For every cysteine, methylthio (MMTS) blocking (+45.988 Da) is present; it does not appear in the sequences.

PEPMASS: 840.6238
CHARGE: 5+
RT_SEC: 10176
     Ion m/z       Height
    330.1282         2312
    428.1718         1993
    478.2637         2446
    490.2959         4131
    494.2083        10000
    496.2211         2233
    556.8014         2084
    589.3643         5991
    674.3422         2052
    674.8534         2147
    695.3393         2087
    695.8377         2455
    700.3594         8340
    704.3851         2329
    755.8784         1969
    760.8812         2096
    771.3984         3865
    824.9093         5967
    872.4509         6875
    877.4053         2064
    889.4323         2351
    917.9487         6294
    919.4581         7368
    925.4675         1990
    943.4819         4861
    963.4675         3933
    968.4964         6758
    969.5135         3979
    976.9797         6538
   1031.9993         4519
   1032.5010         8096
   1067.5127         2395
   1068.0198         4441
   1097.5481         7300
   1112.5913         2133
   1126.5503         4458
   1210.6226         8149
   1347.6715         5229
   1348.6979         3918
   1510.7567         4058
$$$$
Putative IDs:
#1 FIGSIHHEHTFTLQEGLDALDDVIYHLETYDVTTIR: fairly high, 90%
Elemental formula: C190H284N48O60
Theoretical neutral mass: 4198.0647 Da
Mass error: +4.3 ppm
Explained intensity: 63%
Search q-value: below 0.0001
Precursor neutral mass: 4198.083 Da
Identified fragments:
| m/z | ion |
|---|---|
| 1210.62 | y(10) |
| 1032.50 | b(18)²⁺+i |
| 919.46 | y(15)²⁺ |
| 1097.55 | y(9) |
| 968.50 | y(8) |
| 976.98 | y(16)²⁺ |
| 917.95 | b(16)²⁺ |
| 589.36 | y(5) |
| 824.91 | b(14)²⁺ |
| 1347.67 | y(11) |
| 1032.00 | b(18)²⁺ |
| 1126.55 | y(19)²⁺ |
| 1068.02 | b(19)²⁺+i |
| 490.30 | y(4) |
| 1510.76 | y(12) |
| 695.84 | b(12)-H2O²⁺+i |
| 1067.51 | b(19)²⁺ |
| 889.43 | b(15)²⁺ |
| 704.39 | y(6) |
| 330.13 | internal DDV |
| 760.88 | b(13)²⁺ |
| 695.34 | b(12)-H2O²⁺ |
| 674.34 | y(11)²⁺ |
| 755.88 | y(12)²⁺ |

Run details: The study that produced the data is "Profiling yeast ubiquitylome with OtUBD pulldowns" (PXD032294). The sample was sourced from Saccharomyces cerevisiae. Experimental condition: material: whole cell lysate, affinity pulldown eluate; medium: YPD; time: mid-exponential phase. The proteins were cleaved with trypsin. The instrument used was Q Exactive.